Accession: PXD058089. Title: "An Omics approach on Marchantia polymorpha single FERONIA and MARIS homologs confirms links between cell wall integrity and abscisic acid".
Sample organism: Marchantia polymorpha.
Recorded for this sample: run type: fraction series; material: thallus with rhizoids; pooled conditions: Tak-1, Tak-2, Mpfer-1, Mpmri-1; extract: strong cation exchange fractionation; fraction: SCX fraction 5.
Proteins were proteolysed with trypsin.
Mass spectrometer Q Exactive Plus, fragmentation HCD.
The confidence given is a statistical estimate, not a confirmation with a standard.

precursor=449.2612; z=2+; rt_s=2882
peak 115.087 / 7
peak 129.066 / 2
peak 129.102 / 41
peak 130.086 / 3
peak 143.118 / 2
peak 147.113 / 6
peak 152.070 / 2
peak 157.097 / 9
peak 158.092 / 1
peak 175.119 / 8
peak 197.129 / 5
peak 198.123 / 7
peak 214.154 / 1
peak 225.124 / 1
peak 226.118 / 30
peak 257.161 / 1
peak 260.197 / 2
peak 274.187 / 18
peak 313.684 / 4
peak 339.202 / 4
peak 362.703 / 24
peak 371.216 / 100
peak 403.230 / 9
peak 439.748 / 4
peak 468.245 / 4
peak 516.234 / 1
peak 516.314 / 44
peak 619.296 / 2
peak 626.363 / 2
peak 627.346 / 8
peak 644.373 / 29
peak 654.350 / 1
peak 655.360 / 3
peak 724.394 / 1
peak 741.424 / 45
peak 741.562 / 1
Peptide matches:
- GVPQIEVR	0.99
PTMs: none | Elemental formula: C39H68N12O12 | Error: -0.1 ppm | Explained intensity: 91% | Backbone bonds with an ion: 6 of 7 | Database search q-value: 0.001 | Taxon: Marchantia polymorpha | Order not fixed by the main ion series: G1-V2
Identified fragments:
129.102	a2
157.097	b2
158.092	y1-17
175.119	y1
197.129	int(VP)
198.123	int(PQ-28)
226.118	int(PQ)
257.161	y2-17
274.187	y2
313.684	y5-18^2+
339.202	int(PQI)
362.703	y6-17^2+
371.216	y6^2+
403.230	y3
468.245	int(PQIE)
516.314	y4
626.363	y5-18
627.346	y5-17
644.373	y5
724.394	y6-17
741.424	y6